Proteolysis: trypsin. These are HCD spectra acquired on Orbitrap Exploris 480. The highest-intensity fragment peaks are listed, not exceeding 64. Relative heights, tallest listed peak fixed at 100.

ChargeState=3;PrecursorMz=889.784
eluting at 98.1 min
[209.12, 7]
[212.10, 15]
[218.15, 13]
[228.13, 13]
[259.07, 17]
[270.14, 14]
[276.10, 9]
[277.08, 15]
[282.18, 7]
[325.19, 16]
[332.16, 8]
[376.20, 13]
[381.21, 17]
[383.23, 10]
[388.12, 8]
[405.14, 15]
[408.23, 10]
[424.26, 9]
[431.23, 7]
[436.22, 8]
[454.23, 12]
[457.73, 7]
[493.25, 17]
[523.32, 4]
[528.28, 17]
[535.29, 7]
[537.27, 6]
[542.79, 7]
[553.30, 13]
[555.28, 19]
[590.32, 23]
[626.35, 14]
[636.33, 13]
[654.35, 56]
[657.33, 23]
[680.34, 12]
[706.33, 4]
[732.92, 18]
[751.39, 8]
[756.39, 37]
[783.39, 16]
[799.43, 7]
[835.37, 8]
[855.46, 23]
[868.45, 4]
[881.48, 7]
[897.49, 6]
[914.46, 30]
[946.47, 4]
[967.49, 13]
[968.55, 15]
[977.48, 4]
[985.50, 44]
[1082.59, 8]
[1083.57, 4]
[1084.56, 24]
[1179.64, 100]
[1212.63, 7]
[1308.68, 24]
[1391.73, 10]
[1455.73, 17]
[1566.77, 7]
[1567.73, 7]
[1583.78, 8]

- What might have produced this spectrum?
  1) TPALGDVPYAVQM(+15.99)EPNLVVEFYAK [95%]

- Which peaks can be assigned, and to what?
  y2 = 218.15; y3 = 381.21; y4 = 528.28; y5 = 657.33; y6 = 756.39; y7 = 855.46; y8 = 968.55; y9 = 1082.59; y10 = 1179.64; y10^2+ = 590.32; y11 = 1308.68; y12 = 1455.73; y13 = 1583.78; b3 = 270.14; b4 = 383.23; b6 = 555.28; b7 = 654.35; b8 = 751.39; b9 = 914.46; b10 = 985.50; b11 = 1084.56; b12 = 1212.63; y13-17 = 1566.77; y13-18^2+ = 783.39; y15-18^2+ = 868.45; b6-18 = 537.27; b7-18 = 636.33; b10-18 = 967.49; b15-18 = 1567.73; a7 = 626.35; int PN = 212.10; int VQ = 228.13; int M(+15.99)E-18 = 259.07; int QM(+15.99) = 276.10; int M(+15.99)E = 277.08; int PAL = 282.18; int PNL = 325.19; int PYA = 332.16; int QM(+15.99)E = 405.14; int PNLV = 424.26; int VPYA = 431.23; int EPNL = 454.23; int PNLVV = 523.32; int PALGDV = 553.30

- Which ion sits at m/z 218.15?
  The peak at m/z 218.15 comes from y2, that is, the last 2 residues (AK), charge 1+.

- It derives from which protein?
  Small ribosomal subunit protein uS4 (rpsD, A1BA23), residues 182 to 205.

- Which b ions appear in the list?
  b3, b4, b6, b7, b8, b9, b10, b11 and b12.

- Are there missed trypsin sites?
  Missed sites: 0.